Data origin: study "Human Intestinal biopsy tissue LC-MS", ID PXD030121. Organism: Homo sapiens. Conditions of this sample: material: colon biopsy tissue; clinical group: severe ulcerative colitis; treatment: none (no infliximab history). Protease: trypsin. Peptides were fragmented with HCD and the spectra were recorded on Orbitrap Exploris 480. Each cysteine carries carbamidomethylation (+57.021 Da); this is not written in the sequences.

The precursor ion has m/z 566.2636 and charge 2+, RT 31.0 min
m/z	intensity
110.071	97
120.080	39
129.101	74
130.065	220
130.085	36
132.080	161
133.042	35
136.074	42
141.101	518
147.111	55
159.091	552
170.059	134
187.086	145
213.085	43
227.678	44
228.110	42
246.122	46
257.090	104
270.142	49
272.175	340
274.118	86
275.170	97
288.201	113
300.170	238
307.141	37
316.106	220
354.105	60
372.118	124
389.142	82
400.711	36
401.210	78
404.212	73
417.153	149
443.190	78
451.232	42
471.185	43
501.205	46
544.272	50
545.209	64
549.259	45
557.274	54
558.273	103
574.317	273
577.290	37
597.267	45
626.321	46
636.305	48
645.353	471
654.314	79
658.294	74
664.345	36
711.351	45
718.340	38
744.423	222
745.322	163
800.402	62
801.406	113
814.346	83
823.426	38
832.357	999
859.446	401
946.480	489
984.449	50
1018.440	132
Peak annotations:
316.106 y2
417.153 y3
545.209 y4
658.294 y5
745.322 y6
832.357 y7
1018.440 y8
300.170 b2
814.346 y7-H2O
501.205 y8-NH3 2+
272.175 a2
110.071 Imm-H
133.042 Imm-C(cam)
159.091 Imm-W
Peptide candidates:
  LWSSLQTHC: secure
Mods: only the fixed ones
Calculated mass: 1130.5179 Da
Mass error: -4.6 ppm
Intensity explained: 37%
Cleavages seen: 7 of 8
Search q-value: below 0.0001
Protein: Lysosomal protective protein (CTSA, P10619)
Residues: 232-240
Protein's organism: Homo sapiens